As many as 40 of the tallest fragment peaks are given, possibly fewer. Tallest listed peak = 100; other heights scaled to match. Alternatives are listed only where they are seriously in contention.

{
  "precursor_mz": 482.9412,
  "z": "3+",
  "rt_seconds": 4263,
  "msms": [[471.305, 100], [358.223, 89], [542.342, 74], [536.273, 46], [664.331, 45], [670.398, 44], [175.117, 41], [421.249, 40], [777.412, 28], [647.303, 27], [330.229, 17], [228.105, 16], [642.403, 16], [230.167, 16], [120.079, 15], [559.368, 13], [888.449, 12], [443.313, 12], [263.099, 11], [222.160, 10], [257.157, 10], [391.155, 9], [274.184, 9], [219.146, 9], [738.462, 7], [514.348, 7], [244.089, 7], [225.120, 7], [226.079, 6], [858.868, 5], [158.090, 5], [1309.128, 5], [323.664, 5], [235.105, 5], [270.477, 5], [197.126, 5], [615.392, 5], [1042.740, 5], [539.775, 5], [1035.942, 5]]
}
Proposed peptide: (tmt)-QIAQLQDFVR
ID confidence: confident
Formula: C62[13C]4H108N17[15N]O18 | Theoretical neutral mass: 1445.8194 Da | Share of listed intensity explained: 87% | Cleavages seen: 9 of 9 | Order taken from the database: none
Peak labels: 120.079 is Imm-F, 158.090 is y1-NH3, 175.117 is y1, 230.167 is whole tag, 235.105 is internal-DF-CO, 244.089 is internal-QD, 257.157 is y2-NH3, 263.099 is internal-DF, 274.184 is y2, 323.664 is y5-H2O^2+, 330.229 is a1, 358.223 is b1, 391.155 is internal-QDF, 421.249 is y3, 443.313 is a2, 471.305 is b2, 514.348 is a3, 536.273 is y4, 542.342 is b3, 642.403 is a4, 647.303 is y5-NH3, 664.331 is y5, 670.398 is b4, 777.412 is y6, 888.449 is y7-NH3

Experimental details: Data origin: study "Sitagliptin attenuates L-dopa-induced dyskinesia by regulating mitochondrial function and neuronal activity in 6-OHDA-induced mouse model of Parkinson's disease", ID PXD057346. Sample: Mus musculus. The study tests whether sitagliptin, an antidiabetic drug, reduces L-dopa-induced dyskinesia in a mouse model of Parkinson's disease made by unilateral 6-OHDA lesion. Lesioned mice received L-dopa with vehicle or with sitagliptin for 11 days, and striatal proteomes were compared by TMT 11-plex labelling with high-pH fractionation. Sample conditions: run type: fraction series; material: striatum; mixed conditions: vehicle + L-dopa and sitagliptin + L-dopa; fraction: fraction 07. Protein digestion was performed with trypsin. Measured on Orbitrap Exploris 240 (HCD).